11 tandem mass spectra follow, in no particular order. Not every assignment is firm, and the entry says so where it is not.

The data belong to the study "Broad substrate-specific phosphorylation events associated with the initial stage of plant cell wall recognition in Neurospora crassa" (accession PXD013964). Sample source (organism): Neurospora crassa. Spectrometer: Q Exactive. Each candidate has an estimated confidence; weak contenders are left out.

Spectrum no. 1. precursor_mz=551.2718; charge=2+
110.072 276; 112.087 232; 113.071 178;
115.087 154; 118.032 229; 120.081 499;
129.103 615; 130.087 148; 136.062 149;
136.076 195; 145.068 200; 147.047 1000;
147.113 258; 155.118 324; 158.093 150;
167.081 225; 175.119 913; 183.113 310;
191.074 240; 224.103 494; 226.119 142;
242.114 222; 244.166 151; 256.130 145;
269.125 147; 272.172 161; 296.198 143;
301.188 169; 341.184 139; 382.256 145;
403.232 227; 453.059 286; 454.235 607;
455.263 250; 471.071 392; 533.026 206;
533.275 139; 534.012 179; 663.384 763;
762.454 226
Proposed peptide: AS(+79.97)TVIFVER
Certainty: favoured, 75%
Also possible: AST(+79.97)VIFVER (outside chance, 25%)
Precursor neutral mass: 1100.529 Da
Marked peaks (top candidate):
Imm-R-NH3 112.087
Imm-F 120.081
y1-NH3 158.093
y1 175.119
b3-H3PO4 242.114
b4-H3PO4 341.184
y3 403.232
y4-NH3 533.275
y5 663.384
y6 762.454

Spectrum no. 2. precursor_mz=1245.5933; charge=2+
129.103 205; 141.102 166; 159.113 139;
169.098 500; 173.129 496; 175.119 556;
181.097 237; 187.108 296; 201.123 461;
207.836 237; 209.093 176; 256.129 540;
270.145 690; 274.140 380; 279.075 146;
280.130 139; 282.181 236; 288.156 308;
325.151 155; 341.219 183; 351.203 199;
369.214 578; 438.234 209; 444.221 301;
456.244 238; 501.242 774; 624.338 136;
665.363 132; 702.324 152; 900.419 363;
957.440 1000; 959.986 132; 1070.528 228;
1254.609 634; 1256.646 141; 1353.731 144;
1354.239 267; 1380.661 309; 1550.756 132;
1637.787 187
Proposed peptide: SISVSPALSGLGS(+79.97)PSLGPTSNGPGDR
Certainty: secure, 98%
Precursor neutral mass: 2489.172 Da
Marked peaks:
PA-CO internal 141.102
SV-CO internal 159.113
PA internal 169.098
a2 173.129
y1 175.119
SV internal 187.108
b2 201.123
SPA internal 256.129
b3-H2O 270.145
SVS internal 274.140
PAL internal 282.181
b3 288.156
b4-H2O 369.214
y4 444.221
b5-H2O 456.244
y5 501.242
b7-H2O 624.338
y7 702.324
y9 900.419
y10 957.440
y21-H3PO4(2+) 959.986
y11 1070.528
y13 1254.609
y15-H3PO4 1380.661
y17-H3PO4 1550.756
y18-H3PO4 1637.787

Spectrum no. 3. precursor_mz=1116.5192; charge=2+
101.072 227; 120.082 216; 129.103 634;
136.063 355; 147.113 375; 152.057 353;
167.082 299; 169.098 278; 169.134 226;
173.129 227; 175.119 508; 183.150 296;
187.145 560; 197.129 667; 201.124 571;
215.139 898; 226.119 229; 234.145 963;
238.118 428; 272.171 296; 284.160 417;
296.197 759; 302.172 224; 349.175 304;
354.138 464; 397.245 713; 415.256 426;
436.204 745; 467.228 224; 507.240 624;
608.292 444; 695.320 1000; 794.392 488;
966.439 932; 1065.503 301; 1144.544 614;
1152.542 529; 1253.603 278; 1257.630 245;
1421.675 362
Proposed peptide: no peptide assigned
Precursor neutral mass: 2231.024 Da

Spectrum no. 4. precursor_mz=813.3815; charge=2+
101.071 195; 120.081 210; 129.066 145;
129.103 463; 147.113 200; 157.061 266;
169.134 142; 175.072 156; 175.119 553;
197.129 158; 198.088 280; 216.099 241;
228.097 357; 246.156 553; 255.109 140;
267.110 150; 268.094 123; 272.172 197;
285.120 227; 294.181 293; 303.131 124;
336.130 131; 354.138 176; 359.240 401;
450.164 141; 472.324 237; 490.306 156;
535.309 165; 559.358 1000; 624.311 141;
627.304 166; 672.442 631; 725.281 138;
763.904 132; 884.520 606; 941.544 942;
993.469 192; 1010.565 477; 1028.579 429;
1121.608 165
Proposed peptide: SSAGS(+79.97)QSGPDISLLAR
Certainty: favoured, 75%
Also possible: SSAGSQS(+79.97)GPDISLLAR (outside chance, 20%)
Precursor neutral mass: 1624.748 Da
Marked peaks (top candidate):
Imm-Q 101.071
AG internal 129.066
b2-H2O 157.061
b2 175.072
y1 175.119
QS-H2O internal 198.088
QS internal 216.099
b3-H2O 228.097
y2 246.156
b4-H2O 285.120
b4 303.131
y3 359.240
y4 472.324
y5 559.358
y6 672.442
y8 884.520
y9 941.544
y10-H2O 1010.565
y10 1028.579

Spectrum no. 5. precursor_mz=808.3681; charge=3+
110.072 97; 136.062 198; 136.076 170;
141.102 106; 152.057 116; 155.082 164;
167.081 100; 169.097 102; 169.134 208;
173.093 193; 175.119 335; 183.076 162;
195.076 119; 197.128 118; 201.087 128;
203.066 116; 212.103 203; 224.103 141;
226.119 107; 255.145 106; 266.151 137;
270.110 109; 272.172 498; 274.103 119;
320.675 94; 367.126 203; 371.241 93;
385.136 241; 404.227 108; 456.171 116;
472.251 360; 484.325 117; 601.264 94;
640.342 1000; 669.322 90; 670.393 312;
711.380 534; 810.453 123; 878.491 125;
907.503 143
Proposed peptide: unknown
Precursor neutral mass: 2422.082 Da

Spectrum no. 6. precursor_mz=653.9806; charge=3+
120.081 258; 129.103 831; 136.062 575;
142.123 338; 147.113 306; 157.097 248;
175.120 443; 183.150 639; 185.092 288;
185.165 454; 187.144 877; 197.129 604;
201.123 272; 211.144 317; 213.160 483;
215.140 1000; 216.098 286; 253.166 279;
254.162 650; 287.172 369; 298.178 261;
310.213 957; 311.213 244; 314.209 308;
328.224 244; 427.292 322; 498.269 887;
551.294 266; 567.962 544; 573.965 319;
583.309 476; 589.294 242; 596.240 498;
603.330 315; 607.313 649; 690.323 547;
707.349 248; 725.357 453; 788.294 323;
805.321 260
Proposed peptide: unassigned
Precursor neutral mass: 1958.920 Da

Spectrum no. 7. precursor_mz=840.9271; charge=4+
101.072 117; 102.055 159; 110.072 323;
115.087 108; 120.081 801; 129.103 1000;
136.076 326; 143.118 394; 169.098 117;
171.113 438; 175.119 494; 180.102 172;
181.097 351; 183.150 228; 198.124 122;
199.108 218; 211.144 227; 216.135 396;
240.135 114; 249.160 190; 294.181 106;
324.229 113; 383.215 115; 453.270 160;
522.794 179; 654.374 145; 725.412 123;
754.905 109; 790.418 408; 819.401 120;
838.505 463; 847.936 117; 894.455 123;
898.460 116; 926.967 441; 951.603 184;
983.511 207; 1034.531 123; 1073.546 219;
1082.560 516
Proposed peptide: not identified
Precursor neutral mass: 3359.679 Da

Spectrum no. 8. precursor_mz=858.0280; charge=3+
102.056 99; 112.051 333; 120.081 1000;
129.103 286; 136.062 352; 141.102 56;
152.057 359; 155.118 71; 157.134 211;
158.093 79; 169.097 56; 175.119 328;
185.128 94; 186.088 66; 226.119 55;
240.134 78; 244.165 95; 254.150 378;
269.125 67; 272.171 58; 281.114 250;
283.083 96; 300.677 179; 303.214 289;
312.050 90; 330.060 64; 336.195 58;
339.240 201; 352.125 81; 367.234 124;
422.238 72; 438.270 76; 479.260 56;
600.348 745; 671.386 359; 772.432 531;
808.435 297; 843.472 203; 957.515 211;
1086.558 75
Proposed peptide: ALS(+79.97)LAS(+79.97)TKGGSS(+79.97)DAENATAPAEKR
Certainty: outside chance, 20%
Also possible: ALS(+79.97)LAS(+79.97)TKGGS(+79.97)SDAENATAPAEKR (outside chance, 15%); ALS(+79.97)LASTKGGS(+79.97)S(+79.97)DAENATAPAEKR (outside chance, 15%); ALS(+79.97)LAST(+79.97)KGGSS(+79.97)DAENATAPAEKR (outside chance, 15%)
Precursor neutral mass: 2571.062 Da
Marked peaks (top candidate):
Imm-E 102.056
AP-CO internal 141.102
a2 157.134
y1-NH3 158.093
AP internal 169.097
y1 175.119
b2 185.128
NA internal 186.088
APA internal 240.134
b3-H3PO4 254.150
y5(2+) 300.677
y2 303.214
y6(2+) 336.195
b3 352.125
b4-H3PO4 367.234
y8(2+) 422.238
b5-H3PO4 438.270
y9(2+) 479.260
y5 600.348
y6 671.386
y7 772.432
y8 843.472
y9 957.515
y10 1086.558

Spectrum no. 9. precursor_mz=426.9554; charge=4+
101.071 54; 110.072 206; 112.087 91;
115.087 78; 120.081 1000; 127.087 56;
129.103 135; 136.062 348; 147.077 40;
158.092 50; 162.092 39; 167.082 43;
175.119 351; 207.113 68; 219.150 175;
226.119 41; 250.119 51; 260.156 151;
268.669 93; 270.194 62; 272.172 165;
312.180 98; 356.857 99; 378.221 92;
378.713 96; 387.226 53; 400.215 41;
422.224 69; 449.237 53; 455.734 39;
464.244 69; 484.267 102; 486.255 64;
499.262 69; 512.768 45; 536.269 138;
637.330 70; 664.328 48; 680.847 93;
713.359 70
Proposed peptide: VFSSVRS(+79.97)PTQSHHR
Certainty: favoured, 65%
Also possible: VFSS(+79.97)VRSPTQSHHR (outside chance, 20%); VFS(+79.97)SVRSPTQSHHR (outside chance, 5%); VFSSVRSPT(+79.97)QSHHR (outside chance, 5%)
Precursor neutral mass: 1703.792 Da
Marked peaks (top candidate):
Imm-Q 101.071
Imm-H 110.072
Imm-R-NH3 112.087
Imm-F 120.081
y1-NH3 158.092
y1 175.119
a2 219.150
y2 312.180
y3 449.237
y4 536.269
y11-H3PO4(2+) 637.330
y5 664.328
y12-H3PO4(2+) 680.847

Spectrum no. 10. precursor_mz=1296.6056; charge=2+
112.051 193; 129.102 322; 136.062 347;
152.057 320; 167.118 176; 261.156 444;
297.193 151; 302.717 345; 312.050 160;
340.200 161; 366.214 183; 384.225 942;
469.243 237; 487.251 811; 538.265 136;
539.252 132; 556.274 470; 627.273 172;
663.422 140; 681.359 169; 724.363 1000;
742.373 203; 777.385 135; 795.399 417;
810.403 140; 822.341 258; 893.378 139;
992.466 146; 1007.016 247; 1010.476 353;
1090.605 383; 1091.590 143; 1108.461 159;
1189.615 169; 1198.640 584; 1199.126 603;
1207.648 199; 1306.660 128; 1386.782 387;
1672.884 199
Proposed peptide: unidentified
Precursor neutral mass: 2591.197 Da

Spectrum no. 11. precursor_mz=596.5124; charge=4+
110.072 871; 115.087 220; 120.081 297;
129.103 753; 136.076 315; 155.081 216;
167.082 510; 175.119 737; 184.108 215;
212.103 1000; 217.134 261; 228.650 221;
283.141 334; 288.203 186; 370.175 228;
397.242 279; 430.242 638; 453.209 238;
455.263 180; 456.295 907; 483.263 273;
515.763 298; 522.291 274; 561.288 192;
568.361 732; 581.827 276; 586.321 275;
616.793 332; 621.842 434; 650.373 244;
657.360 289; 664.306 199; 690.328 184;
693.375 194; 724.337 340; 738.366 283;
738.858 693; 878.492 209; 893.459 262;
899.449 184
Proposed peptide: unidentified
Precursor neutral mass: 2382.020 Da